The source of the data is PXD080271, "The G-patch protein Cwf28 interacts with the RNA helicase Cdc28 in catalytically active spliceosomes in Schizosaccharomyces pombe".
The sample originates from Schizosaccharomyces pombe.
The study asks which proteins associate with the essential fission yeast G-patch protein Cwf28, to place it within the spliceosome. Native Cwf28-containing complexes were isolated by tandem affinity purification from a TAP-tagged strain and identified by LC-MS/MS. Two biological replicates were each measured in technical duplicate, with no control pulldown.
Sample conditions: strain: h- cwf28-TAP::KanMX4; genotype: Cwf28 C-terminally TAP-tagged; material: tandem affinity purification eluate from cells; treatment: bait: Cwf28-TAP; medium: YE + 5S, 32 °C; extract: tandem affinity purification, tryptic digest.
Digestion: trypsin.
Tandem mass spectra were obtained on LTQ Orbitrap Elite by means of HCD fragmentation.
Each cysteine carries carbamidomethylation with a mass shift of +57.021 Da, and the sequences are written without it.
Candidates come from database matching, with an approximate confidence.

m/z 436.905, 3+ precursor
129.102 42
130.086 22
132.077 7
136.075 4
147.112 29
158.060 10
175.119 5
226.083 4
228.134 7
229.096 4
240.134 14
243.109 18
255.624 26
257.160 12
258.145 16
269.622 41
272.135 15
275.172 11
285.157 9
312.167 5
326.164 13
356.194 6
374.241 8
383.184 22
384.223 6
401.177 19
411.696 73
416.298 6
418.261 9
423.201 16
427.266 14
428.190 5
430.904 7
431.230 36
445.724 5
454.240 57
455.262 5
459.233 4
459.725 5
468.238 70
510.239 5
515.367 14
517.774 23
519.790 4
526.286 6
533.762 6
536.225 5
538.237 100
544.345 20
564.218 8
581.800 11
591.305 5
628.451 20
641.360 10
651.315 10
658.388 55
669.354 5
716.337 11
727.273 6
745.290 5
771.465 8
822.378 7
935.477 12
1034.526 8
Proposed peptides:
  RDEHINGLVQK, near certain
Calculated monoisotopic mass: 1307.6946 Da
Matched intensity: 70%
Cleavages seen: 9 of 10
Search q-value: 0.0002
Source protein: Large ribosomal subunit protein uL30B (rpl702, P25457)
Protein positions: 238-248
Peak identities:
m/z 129.102: y1-H2O
m/z 130.086: y1-NH3
m/z 147.112: y1
m/z 228.134: int(IN)
m/z 257.160: y2-H2O
m/z 258.145: y2-NH3
m/z 269.622: b4^2+
m/z 272.135: b2
m/z 275.172: y2
m/z 285.157: int(ING)
m/z 326.164: b5^2+
m/z 374.241: y3
m/z 383.184: b6^2+
m/z 384.223: int(NGLV)
m/z 401.177: b3
m/z 411.696: b7^2+
m/z 430.904: prec-H2O^3+
m/z 431.230: prec-NH3^3+
m/z 459.233: b8-H2O^2+
m/z 459.725: b8-NH3^2+
m/z 468.238: b8^2+
m/z 510.239: a4
m/z 517.774: b9^2+
m/z 538.237: b4
m/z 544.345: y5
m/z 581.800: b10^2+
m/z 641.360: y6-NH3
m/z 651.315: b5
m/z 658.388: y6
m/z 771.465: y7
m/z 822.378: b7
m/z 935.477: b8
m/z 1034.526: b9